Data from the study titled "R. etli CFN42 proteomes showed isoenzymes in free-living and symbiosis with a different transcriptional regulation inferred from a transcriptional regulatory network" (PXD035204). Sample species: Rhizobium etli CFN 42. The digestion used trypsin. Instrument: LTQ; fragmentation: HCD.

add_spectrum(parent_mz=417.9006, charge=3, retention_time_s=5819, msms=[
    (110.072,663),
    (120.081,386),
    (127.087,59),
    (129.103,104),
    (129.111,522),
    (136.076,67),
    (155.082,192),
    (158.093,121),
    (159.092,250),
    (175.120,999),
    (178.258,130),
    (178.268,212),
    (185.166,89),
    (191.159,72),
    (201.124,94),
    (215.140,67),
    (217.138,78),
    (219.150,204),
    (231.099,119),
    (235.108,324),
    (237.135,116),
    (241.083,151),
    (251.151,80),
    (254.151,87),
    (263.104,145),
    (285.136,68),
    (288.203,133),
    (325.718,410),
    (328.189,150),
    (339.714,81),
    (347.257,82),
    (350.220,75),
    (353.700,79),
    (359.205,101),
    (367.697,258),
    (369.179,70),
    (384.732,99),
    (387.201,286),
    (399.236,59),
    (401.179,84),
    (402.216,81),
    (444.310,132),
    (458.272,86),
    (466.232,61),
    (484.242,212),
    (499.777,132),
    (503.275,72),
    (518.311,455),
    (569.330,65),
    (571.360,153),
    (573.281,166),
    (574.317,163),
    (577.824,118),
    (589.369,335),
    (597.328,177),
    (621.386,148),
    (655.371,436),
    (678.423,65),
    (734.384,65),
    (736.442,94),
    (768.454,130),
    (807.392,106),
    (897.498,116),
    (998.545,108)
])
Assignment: PGVTEIHVPFR, very high
Modifications: none
Calculated mass: 1250.6772 Da
Precursor mass error: +2.2 ppm
Cleavages seen: 8 of 10
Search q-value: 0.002
Neutral mass: 1250.680 Da
Residues whose order the peaks leave open: V8-F10
Fragment ions:
110.07	imm. H
120.08	imm. F
127.09	a2
155.08	b2
158.09	y1-NH3
175.12	y1
201.12	VT internal
231.10	TE internal
237.14	HV internal
251.15	IH internal
254.15	b3
328.19	y5^2
350.22	IHV internal
367.70	b7^2
384.73	y6^2
402.22	y3-NH3
466.23	b5-H2O
484.24	b5
499.78	y8^2
518.31	y4
569.33	a6
577.82	y10^2
597.33	b6
655.37	y5
734.38	b7
768.45	y6
897.50	y7
998.55	y8